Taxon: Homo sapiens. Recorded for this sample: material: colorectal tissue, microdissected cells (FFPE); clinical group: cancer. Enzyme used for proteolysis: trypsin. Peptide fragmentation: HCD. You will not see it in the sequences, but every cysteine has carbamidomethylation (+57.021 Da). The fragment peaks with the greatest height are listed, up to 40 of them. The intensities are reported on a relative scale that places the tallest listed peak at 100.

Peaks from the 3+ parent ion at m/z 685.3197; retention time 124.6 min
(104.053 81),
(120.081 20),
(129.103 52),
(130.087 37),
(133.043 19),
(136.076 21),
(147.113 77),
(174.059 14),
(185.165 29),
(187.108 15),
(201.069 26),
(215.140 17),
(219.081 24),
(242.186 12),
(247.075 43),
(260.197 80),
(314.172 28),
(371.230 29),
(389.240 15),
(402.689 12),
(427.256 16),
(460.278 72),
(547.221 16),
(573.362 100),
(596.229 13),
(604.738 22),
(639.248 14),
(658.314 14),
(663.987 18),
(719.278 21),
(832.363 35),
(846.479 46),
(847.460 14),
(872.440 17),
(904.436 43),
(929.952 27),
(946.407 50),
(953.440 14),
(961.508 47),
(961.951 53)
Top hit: MDNSRDLNM[Oxidation]DCIIAEIK [almost certain]
PTMs: oxidation on M9; Backbone bonds with an ion: 12 of 16; Protein: Keratin, type II cuticular Hb5 (KRT85, P78386); Species: Homo sapiens; Observed mass: 2052.937 Da; Residues the ladder does not order: N3-D6, C11-I12
Explained peaks:
(104.053 81) (immonium M),
(120.081 20) (unassigned),
(129.103 52) (y1-H2O),
(130.087 37) (y1-NH3),
(133.043 19) (immonium C(cam)),
(136.076 21) (unassigned),
(147.113 77) (y1),
(174.059 14) (unassigned),
(185.165 29) (unassigned),
(187.108 15) (unassigned),
(201.069 26) (unassigned),
(215.140 17) (unassigned),
(219.081 24) (a2),
(242.186 12) (y2-H2O),
(247.075 43) (b2),
(260.197 80) (y2),
(314.172 28) (int IAE),
(371.230 29) (y3-H2O),
(389.240 15) (y3),
(402.689 12) (unassigned),
(427.256 16) (int IIAE),
(460.278 72) (y4),
(547.221 16) (b9++),
(573.362 100) (y5),
(596.229 13) (b10-NH3++),
(604.738 22) (b10++),
(639.248 14) (unassigned),
(658.314 14) (unassigned),
(663.987 18) (prec-CH4SO+++),
(719.278 21) (b6),
(832.363 35) (b7),
(846.479 46) (y7),
(847.460 14) (unassigned),
(872.440 17) (y15-CH4SO++),
(904.436 43) (y15++),
(929.952 27) (y16-CH4SO++),
(946.407 50) (b8),
(953.440 14) (y16-NH3++),
(961.508 47) (y8),
(961.951 53) (y16++)